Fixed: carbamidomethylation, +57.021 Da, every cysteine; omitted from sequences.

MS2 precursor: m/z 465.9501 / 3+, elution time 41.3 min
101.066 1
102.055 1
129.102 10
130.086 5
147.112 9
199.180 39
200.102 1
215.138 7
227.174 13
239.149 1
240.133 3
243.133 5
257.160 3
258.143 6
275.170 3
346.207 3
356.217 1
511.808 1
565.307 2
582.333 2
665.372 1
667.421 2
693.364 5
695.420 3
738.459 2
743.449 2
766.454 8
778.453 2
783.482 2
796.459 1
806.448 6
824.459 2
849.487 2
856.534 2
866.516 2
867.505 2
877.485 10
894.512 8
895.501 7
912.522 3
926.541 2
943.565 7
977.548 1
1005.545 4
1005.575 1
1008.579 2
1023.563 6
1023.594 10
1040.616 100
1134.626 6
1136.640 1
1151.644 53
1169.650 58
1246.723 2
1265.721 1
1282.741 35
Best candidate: IIEPSLRQLAQK 99%
PTMs: none | Formula: C62H110N18O18 | Precursor error: +2.8 ppm | Intensity explained: 80% | Bond coverage: 9 of 11 | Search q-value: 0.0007 | Measured neutral mass: 1394.828 Da | Residues whose order the peaks leave open: R7-L9
Peak assignments: immonium E at 102.055, y1-H2O at 129.102, y1-NH3 at 130.086, y1 at 147.112, a2 at 199.180, int(AQ) at 200.102, int(IE-CO) at 215.138, b2 at 227.174, int(IE) at 243.133, y2-H2O at 257.160, y2-NH3 at 258.143, y2 at 275.170, y3 at 346.207, b3 at 356.217, y9-H2O 2+ at 511.808, int(PSLRQ) at 582.333, int(PSLRQL) at 695.420, y6 at 743.449, y7 at 856.534, y8-NH3 at 926.541, y8 at 943.565, y9-NH3 at 1023.594, y9 at 1040.616, y10-H2O at 1151.644, y10 at 1169.650, y11-NH3 at 1265.721, y11 at 1282.741

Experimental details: The sample derives from Mus musculus. Sample conditions: extract: 80% acetonitrile supernatant, HLB solid phase extraction, reduced and alkylated peptides. The peptides were not produced by a protease digestion step. These spectra were measured on Q Exactive.